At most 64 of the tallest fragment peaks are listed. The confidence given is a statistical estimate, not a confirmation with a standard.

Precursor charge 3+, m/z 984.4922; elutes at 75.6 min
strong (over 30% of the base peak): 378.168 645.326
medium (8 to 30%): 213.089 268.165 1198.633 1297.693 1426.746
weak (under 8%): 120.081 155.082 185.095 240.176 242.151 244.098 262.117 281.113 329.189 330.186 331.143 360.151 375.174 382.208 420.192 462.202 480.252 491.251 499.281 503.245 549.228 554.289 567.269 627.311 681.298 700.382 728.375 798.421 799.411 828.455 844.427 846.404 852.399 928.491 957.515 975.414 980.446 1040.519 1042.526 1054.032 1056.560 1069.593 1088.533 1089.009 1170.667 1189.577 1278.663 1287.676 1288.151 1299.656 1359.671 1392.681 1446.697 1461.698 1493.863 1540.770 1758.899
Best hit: IQSAVATLREEVENFASNFSLPGLPDF, 99%
Modified residues: none | Chemical formula: C133H203N33O43 | Precursor error: -5.6 ppm | Intensity explained: 77% | Bonds covered: 15 of 26 | Observed mass: 2950.455 Da | Order not fixed by the main ion series: I1-Q2, A4-V5, A6-E10, S17-F19, S20-L21, P22-G23, D26-F27
Fragment matches: 281.11 (y2), 378.17 (y3), 491.25 (y4), 645.33 (y6), 242.15 (b2), 329.19 (b3), 499.28 (b5), 1069.59 (b10), 1198.63 (b11), 1297.69 (b12), 1426.75 (b13), 1540.77 (b14), 844.43 (b15^2), 1758.90 (b16), 1054.03 (b19^2), 1287.68 (b24^2), 360.15 (y3-H2O), 627.31 (y6-H2O), 1088.53 (y10-H2O), 382.21 (b4-H2O), 1089.01 (b20-NH3^2), 1278.66 (b24-H2O^2), 155.08 (PG internal), 185.10 (PD-CO internal), 213.09 (PD internal), 262.12 (NF internal), 268.17 (LPG internal), 420.19 (NFAS internal), 462.20 (ENFA internal), 480.25 (PGLPD internal), 120.08 (imm(F))

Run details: The peptides result from digestion with trypsin.